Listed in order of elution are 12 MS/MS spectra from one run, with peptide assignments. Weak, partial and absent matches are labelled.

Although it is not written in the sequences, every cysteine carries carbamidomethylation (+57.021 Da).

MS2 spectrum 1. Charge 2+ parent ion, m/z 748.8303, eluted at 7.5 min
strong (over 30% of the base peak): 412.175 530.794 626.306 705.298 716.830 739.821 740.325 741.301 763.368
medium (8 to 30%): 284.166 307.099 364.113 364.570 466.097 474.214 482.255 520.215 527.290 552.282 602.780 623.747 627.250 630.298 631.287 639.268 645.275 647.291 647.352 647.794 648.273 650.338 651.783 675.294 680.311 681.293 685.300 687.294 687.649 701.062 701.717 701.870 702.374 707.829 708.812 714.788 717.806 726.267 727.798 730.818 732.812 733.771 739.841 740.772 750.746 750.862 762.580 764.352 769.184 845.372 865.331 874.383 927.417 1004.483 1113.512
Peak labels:
mz,ion
482.26,y4
626.31,y6
763.37,y7
739.84,prec-18^2+
740.33,prec-17^2+
Interpretation: ETM(ox)DLQHGSSFTK
Conf.: less likely
Alternatives: -

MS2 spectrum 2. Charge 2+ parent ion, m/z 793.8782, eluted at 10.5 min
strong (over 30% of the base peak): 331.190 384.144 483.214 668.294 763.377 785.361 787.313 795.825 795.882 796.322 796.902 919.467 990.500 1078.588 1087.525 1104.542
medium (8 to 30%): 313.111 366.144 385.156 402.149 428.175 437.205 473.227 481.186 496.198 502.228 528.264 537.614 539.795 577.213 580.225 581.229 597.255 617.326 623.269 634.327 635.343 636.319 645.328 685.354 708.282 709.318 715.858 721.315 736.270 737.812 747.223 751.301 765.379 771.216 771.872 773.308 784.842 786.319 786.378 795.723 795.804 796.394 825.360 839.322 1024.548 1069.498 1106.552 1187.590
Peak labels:
mz,ion
331.19,y3
634.33,y6
763.38,y7
919.47,y9
990.50,y10
1104.54,y11
313.11,b4
384.14,b5
483.21,b6
597.26,b7
668.29,b8
1087.53,y11-17
580.23,b7-17
708.28,b9-17
785.36,prec-17^2+
Interpretation: ADGS(-h2o)AVNAGVETTTPSK
Conf.: less likely
Alternatives: AD(-h2o)GSAVNAGVETTTPSK - less likely

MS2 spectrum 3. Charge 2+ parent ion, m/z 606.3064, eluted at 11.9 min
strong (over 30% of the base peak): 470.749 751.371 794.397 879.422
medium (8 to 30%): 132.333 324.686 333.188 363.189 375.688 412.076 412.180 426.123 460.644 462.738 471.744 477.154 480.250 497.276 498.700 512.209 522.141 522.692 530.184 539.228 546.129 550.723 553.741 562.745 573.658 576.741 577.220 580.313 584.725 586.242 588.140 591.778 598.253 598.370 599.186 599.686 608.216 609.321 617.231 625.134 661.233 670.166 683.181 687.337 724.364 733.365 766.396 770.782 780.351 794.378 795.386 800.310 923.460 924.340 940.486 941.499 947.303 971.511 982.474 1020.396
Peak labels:
mz,ion
333.19,y2
687.34,y5
940.49,y7
470.75,y7^2+
751.37,b7
879.42,b8
923.46,y7-17
480.25,int PRPE
Interpretation: GVDPRPEQWK
Conf.: about even
Alternatives: -

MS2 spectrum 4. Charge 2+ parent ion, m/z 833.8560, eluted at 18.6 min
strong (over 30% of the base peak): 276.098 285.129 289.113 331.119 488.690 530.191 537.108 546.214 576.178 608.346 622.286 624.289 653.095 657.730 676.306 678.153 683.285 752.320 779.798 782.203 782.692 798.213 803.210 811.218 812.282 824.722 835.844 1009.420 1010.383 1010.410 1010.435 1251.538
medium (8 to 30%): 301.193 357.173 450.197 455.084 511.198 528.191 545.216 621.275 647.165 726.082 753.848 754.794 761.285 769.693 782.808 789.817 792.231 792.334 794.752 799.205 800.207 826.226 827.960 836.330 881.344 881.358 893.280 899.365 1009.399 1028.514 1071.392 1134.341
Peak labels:
mz,ion
621.28,y6
752.32,y7
881.36,y8
1009.42,y9
1251.54,y11
683.29,y12^2+
545.22,b5
528.19,b5-17
Interpretation: VSDNELQEMSDQGSK
Conf.: highly likely
Alternatives: -
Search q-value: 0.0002
Residues whose order the peaks leave open: V1-D3, S10-K15

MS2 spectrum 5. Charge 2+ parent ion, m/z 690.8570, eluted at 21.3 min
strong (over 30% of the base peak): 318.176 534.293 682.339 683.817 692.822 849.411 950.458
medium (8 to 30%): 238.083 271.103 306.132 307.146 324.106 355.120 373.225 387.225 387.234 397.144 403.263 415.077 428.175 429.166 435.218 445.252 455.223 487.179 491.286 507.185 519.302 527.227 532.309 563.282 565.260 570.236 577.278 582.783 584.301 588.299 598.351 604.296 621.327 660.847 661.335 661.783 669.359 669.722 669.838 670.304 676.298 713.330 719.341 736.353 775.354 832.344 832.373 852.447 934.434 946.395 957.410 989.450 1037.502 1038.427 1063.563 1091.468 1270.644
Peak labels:
mz,ion
534.29,y4
621.33,y5
849.41,y7
950.46,y8
318.18,b3
532.31,b5
604.30,y5-17
Interpretation: LGFITNNSSK(carb)TR
Conf.: about even
Alternatives: -

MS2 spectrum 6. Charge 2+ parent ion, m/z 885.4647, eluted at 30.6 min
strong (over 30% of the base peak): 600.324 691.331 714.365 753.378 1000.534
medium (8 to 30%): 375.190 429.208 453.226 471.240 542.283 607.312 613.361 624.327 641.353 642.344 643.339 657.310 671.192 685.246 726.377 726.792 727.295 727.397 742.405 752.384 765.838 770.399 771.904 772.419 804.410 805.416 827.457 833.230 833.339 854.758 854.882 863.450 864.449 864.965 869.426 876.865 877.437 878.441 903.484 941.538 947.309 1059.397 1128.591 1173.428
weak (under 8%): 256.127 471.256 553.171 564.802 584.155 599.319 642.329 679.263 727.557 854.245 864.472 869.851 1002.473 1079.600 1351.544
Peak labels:
mz,ion
691.33,y6
804.41,y7
903.48,y8
1000.53,y9
1128.59,y10
564.80,y10^2+
471.24,b4
642.34,b5
770.40,b6
1079.60,b9
453.23,b4-18
624.33,b5-18
752.38,b6-18
753.38,b6-17
742.41,a6
429.21,int EK(carb)Q
Interpretation: EVLEK(carb)QPVLSQTEAR
Conf.: about even
Alternatives: -

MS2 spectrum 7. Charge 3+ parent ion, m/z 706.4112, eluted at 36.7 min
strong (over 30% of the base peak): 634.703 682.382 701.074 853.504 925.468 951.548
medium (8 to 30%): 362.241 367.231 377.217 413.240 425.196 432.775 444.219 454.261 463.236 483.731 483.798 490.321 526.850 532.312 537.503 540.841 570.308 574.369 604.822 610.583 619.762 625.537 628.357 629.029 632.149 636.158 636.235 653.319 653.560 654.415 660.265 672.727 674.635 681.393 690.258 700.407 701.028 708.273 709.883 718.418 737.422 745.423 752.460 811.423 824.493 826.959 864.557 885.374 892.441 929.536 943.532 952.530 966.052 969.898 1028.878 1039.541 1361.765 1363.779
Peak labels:
mz,ion
682.38,y6
811.42,y7
925.47,y8
463.24,y8^2+
1361.77,y12
681.39,y12^2+
951.55,y17^2+
634.70,y17^3+
628.36,b6
853.50,b8
483.80,b9^2+
718.42,b13^2+
700.41,prec-18^3+
Interpretation: SKPTTLKPIILNEIIDGHK
Conf.: highly likely
Alternatives: -
Residues whose order the peaks leave open: S1-K2, P3-L6, I14-K19

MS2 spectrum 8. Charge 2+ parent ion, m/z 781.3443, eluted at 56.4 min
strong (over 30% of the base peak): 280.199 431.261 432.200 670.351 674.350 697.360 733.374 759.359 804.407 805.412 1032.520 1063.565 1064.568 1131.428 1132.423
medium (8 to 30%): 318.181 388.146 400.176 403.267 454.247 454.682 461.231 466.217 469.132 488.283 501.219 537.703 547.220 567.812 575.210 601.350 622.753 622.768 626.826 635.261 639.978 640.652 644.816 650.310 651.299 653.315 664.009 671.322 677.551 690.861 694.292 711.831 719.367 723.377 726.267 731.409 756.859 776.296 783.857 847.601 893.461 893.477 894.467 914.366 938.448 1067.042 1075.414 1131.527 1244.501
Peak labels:
mz,ion
432.20,y3
547.22,y4
694.29,y5
914.37,y7
537.70,y8^2+
1131.43,y9
1244.50,y10
622.77,y10^2+
318.18,b3
431.26,b4
488.28,b5
403.27,a4
1132.42,y9 iso1
Interpretation: FGIIGCGYFDPCR
Conf.: almost certain
Alternatives: -
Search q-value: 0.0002
Residues whose order the peaks leave open: F1-I3, G7-Y8, P11-R13

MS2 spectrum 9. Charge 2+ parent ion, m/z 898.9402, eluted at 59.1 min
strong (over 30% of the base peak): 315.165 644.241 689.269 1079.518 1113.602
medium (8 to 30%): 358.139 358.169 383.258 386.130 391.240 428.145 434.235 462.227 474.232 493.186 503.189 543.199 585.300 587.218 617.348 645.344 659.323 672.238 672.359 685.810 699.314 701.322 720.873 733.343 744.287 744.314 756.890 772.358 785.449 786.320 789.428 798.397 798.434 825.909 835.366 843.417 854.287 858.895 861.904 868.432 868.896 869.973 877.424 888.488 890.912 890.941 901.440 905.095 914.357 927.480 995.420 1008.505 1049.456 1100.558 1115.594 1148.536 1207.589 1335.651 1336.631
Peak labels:
mz,ion
434.24,y3
1008.51,y8
1079.52,y9
1207.59,y11
1335.65,y12
798.40,y14^2+
315.17,b3
462.23,b4
1148.54,b11
659.32,y12-18^2+
733.34,y13-17^2+
701.32,b7-17
772.36,b8-17
Interpretation: SNLFQGAAEETKSLMK(carb)
Conf.: about even
Alternatives: SNLFQGAAEETK(carb)SLMK - less likely

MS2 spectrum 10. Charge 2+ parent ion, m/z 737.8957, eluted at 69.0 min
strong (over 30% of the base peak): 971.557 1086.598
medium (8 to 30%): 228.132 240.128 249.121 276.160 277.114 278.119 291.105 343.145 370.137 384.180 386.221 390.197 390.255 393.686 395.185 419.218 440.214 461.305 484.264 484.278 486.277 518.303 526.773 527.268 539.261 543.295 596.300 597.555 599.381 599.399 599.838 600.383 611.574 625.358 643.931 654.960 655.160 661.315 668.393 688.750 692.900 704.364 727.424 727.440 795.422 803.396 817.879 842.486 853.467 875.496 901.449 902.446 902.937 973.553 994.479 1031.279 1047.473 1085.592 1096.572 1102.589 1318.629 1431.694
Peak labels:
mz,ion
276.16,y2
599.38,y5
727.44,y6
971.56,y8
486.28,y8^2+
1085.59,y9
543.30,y9^2+
599.84,y10^2+
277.11,b2
390.20,b3
249.12,a2
Interpretation: FEINPFQPLITR
Conf.: highly likely
Alternatives: -
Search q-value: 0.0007
Residues whose order the peaks leave open: F1-E2, P5-F6, P8-I10, T11-R12

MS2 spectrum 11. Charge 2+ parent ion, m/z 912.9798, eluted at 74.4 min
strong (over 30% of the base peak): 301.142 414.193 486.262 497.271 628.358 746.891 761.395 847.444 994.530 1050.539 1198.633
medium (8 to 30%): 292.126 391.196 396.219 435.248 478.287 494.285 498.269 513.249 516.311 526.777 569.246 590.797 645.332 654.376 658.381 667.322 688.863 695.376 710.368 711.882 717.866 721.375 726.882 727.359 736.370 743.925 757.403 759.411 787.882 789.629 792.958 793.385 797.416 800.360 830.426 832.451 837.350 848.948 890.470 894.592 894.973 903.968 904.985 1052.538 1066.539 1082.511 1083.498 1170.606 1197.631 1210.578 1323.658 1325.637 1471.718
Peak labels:
mz,ion
628.36,y7
832.45,y9
1066.54,y11
658.38,b6
759.41,b7
497.27,b9^2+
1050.54,b10
1197.63,b11
761.40,b15^2+
847.44,b17^2+
590.80,b11-17^2+
688.86,b13-17^2+
903.97,prec-18^2+
292.13,int SFG
396.22,int PVGAA
Interpretation: KLDSLTTSFGFPVGAATL
Conf.: about even
Alternatives: -

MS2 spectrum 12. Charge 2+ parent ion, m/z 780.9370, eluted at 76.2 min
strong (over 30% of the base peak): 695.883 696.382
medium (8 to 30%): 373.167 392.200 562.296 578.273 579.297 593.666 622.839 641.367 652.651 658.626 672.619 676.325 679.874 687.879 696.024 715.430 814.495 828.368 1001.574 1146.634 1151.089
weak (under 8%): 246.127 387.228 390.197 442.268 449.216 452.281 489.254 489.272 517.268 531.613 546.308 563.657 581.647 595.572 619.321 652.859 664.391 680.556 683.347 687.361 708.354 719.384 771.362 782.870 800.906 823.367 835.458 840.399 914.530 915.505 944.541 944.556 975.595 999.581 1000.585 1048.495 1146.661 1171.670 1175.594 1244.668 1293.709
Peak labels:
mz,ion
715.43,y6
814.50,y7
1171.67,y10
390.20,b3
Interpretation: FLEPLM(ox)VVLVQEK
Conf.: less likely
Alternatives: -

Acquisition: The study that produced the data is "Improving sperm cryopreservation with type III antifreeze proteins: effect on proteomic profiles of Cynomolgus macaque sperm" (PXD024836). Recorded for this sample: organism: Macaca fascicularis; material: sperm. Cleavage enzyme: trypsin. Spectrometer: timsTOF Pro.